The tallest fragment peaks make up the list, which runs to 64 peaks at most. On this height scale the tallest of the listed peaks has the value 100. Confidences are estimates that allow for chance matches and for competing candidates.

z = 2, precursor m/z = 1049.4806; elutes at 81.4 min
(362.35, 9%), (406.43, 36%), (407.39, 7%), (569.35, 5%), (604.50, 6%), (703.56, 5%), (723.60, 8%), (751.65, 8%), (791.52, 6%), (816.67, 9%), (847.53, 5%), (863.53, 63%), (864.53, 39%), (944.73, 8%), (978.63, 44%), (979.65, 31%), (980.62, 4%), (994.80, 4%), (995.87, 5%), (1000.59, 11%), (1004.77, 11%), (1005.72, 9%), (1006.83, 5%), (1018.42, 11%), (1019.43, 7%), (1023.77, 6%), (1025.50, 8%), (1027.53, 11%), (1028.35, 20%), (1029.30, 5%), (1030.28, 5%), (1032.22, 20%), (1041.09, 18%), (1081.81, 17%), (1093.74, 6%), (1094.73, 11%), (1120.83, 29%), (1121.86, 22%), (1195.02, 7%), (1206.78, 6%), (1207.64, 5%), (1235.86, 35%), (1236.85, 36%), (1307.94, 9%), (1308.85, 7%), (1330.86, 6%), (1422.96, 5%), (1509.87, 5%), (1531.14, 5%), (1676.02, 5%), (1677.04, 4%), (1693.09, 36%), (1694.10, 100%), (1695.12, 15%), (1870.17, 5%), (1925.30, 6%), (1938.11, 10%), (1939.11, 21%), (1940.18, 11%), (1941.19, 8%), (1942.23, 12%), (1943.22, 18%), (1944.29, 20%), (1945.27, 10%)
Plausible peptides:
- [TMTpro]-TPSSNTLDDYMSC[Carbamidomethyl]FR	high, 99%
PTMs: a TMTpro tag on the N-terminus and carbamidomethylation on C13 | Formula: C82[13C]7H137N21[15N]2O31S2 | Calculated monoisotopic mass: 2096.9468 Da | Precursor error: -0.1 ppm | Explained intensity: 42% | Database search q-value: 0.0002 | Protein: Dual specificity protein kinase TTK (TTK, P33981) | Order taken from the database: P2-N5, Y10-M11, S12-R15
Peak identities:
b1 406.43
b1 iso1 407.39
y4 569.35
b5 791.52
y6 863.53
y6 iso1 864.53
y7 978.63
y7 iso1 979.65
y8 1093.74
b8 1120.83
b8 iso1 1121.86
y9 1206.78
y9 iso1 1207.64
b9 1235.86
y10 1307.94
y10 iso1 1308.85
y14-NH3 1676.02
y14-NH3 iso1 1677.04
y14 1693.09

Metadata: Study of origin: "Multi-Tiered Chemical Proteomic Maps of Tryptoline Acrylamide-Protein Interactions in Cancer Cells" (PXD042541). organism=Homo sapiens. Recorded for this sample: strain: Ramos; material: cells. The proteins underwent trypsin digestion. Fragmentation was carried out by CID. MS2 resolution: low (0.5 m/z tolerance).